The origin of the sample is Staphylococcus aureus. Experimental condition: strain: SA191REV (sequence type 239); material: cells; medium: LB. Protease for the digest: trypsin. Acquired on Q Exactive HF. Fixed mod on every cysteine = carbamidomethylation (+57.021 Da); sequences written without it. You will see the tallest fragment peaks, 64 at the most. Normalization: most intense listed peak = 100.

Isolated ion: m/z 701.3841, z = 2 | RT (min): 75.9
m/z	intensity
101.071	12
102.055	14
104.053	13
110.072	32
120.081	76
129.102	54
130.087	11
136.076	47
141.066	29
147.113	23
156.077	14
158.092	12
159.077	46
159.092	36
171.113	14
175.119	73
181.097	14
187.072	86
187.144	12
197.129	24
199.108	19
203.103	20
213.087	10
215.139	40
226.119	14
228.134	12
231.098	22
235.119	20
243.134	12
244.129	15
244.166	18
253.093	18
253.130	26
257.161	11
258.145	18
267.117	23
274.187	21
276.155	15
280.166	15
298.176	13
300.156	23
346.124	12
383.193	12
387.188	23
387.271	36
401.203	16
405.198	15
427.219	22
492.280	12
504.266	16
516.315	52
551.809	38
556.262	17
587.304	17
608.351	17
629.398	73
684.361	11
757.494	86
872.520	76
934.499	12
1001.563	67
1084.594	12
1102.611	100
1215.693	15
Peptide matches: {"GEITEDKLEIVR": "firm"}
PTMs: none | Chemical formula: C60H104N16O22 | Calculated monoisotopic mass: 1400.7511 Da | Precursor mass error: +1.8 ppm | Protein: GMP synthase [glutamine-hydrolyzing] (guaA, P64296) | Protein positions: 402-413 | Peptide ends: one end was not made by the enzyme
Fragment matches: 175.119 = y1, 274.187 = y2, 387.271 = y3, 516.315 = y4, 629.398 = y5, 757.494 = y6, 872.520 = y7, 1001.563 = y8, 1102.611 = y9, 551.809 = y9++, 1215.693 = y10, 608.351 = y10++, 187.072 = b2, 300.156 = b3, 401.203 = b4, 387.188 = b7++, 158.092 = y1-NH3, 257.161 = y2-NH3, 492.280 = y8-H2O++, 1084.594 = y9-H2O, 383.193 = b4-H2O, 159.077 = a2, 187.144 = IT-CO internal, 197.129 = IT-H2O internal, 203.103 = TE-CO internal, 213.087 = TE-H2O internal, 215.139 = IT internal, 231.098 = TE internal, 243.134 = EI internal, 244.129 = DK internal, 346.124 = TED internal, 102.055 = Imm-E